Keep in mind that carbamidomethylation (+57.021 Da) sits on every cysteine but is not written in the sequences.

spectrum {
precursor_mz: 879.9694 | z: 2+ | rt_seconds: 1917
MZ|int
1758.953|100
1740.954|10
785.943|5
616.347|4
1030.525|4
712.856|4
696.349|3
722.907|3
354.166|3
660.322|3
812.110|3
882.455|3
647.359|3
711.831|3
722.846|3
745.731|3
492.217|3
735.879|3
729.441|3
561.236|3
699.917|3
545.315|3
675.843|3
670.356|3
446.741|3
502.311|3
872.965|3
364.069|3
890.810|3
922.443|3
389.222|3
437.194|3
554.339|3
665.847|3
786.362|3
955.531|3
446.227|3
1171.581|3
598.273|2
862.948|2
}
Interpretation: STKEVDEQILNIQNK
Confidence: more likely than not
Measured neutral mass: 1757.924 Da
Fragment ions:
- y3, 389.222
- y4, 502.311
- y5, 616.347
- y6, 729.441
- y13++, 785.943
- b4, 446.227
- b6, 660.322
- b9, 1030.525

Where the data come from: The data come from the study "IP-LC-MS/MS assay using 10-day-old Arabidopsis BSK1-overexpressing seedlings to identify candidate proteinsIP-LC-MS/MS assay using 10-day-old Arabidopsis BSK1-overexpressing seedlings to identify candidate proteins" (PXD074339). Material from Arabidopsis thaliana was analysed. The sample: material: seedlings; time: 10 days; extract: anti-GFP immunoprecipitation. Protease: trypsin. These are CID spectra acquired on timsTOF Pro.